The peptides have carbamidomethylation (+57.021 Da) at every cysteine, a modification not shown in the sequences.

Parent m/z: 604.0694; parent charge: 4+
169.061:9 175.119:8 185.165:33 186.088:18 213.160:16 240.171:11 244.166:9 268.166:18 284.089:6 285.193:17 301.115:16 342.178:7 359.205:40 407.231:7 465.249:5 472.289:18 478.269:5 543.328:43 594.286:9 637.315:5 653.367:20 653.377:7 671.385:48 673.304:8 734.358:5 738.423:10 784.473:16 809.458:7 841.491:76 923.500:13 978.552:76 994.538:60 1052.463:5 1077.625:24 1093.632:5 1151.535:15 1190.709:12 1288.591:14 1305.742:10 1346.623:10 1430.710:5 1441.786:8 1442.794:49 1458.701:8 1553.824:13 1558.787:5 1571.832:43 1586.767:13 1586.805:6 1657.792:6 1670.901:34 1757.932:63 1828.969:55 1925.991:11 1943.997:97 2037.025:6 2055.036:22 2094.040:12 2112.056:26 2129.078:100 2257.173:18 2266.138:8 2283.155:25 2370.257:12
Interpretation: LK[Carbamyl]GQDASVEHDIVHGLQALPSR (good, 90%)
Elemental formula: C103H169N33O34
Explained intensity: 75%
Cleavages seen: 18 of 21
Measured neutral mass: 2412.248 Da
Stretches of unproven order: L1-K2, G3-Q4, P20-S21
Assigned peaks:
2129.078 y(20)
1943.997 y(18)
841.491 y(8)
978.552 y(9)
1757.932 y(16)
1828.969 y(17)
1442.794 y(13)
671.385 y(6)
543.328 y(5)
1571.832 y(14)
359.205 y(3)
1670.901 y(15)
185.165 internal-IV-CO
2112.056 y(20)-NH3
2283.155 y(21)-NH3
1077.625 y(10)
653.367 y(12)^2
268.166 b(2)-NH3
186.088 internal-GQ
472.289 y(4)
285.193 b(2)
784.473 y(7)
213.160 internal-IV
301.115 internal-GQD
1553.824 y(14)-H2O
1190.709 y(11)
1925.991 y(18)-H2O
1305.742 y(12)
175.119 y(1)
342.178 y(3)-NH3
653.377 y(6)-H2O
465.249 internal-HDIV

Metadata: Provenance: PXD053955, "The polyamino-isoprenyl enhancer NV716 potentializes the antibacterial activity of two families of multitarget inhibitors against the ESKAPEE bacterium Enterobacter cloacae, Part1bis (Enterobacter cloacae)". Origin (species): Enterobacter cloacae. Experimental condition: strain: ATCC 23355; material: cell lysate; extract: streptavidin enrichment of click-labelled proteins. Proteins were subjected to digestion with trypsin. The measurements were made on Q Exactive Plus. These are deconvoluted peaks, so an ion of higher charge, the precursor included, can appear at its 1+ m/z.